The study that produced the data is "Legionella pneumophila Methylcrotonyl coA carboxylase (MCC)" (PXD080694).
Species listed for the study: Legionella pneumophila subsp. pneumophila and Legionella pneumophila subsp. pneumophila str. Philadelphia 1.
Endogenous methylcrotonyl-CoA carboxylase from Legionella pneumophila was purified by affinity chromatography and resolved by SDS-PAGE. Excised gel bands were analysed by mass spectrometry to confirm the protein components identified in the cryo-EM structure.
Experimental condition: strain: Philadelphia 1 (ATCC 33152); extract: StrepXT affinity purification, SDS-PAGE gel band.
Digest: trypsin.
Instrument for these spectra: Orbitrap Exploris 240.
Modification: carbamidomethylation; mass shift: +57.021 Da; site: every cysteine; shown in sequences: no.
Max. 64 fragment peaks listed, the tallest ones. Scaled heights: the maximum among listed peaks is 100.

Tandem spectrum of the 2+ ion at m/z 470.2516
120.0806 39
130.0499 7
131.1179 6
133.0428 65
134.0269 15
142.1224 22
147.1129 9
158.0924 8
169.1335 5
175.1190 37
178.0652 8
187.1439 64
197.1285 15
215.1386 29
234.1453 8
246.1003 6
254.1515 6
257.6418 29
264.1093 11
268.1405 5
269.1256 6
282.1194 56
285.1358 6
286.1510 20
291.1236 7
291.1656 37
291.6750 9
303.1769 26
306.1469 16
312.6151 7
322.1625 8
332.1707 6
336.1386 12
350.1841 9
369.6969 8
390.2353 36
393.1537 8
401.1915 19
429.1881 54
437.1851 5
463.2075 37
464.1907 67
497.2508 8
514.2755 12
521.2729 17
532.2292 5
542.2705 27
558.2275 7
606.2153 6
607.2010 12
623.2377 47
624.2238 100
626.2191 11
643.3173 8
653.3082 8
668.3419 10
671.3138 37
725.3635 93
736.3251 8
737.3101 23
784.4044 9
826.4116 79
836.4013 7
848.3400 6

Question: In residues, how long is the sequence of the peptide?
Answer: 9 residues long.

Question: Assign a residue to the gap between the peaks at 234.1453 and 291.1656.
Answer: The gap comes to 57.0203. The residue that fits is glycine (G), residue mass 57.0215.

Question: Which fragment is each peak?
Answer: y1+ = 147.1129, y2+ = 234.1453, y3+ = 291.1656, y4+ = 390.2353, y5+ = 521.2729, y6+ = 668.3419, y7+ = 725.3635, y8+ = 826.4116, b2+ = 215.1386, b2-H2O+ = 197.1285, b3-H2O+ = 254.1515, a2+ = 187.1439, int TGF = 306.1469, int GFM = 336.1386, int TGFM = 437.1851, immonium F = 120.0806

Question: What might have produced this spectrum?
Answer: ITGFMVGSK (confidence 99%)

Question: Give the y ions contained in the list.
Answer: y1, y2, y3, y4, y5, y6, y7 and y8.

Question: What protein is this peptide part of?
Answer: Propionyl CoA carboxylase beta subunit (lpg1827, Q5ZUH1, Legionella pneumophila), residues 376 to 384.

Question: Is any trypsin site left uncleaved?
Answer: None present.